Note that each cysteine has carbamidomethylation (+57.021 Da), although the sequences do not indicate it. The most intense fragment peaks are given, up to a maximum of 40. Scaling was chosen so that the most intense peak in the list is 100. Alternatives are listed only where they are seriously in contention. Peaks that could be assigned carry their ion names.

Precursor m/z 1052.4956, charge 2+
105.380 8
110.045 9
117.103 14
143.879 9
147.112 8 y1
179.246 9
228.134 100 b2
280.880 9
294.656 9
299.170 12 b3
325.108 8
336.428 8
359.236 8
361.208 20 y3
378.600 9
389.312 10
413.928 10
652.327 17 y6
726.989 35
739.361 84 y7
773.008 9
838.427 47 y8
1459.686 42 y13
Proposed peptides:
1. VQASMQSQCFVVSGAYDVK (very likely)
Formula: C90H142N24O30S2 | Monoisotopic mass: 2102.9765 Da | Share of listed intensity explained: 67% | Taxon: Trypanosoma brucei | Observed mass: 2102.977 Da

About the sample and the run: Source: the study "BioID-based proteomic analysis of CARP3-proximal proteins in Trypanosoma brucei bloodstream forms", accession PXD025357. organism=Trypanosoma brucei. Sample conditions: material: cells; time: bloodstream form. Proteolytic enzyme: trypsin. Data acquired on Q Exactive. The software merged each recognised isotope cluster into one peak at charge 1.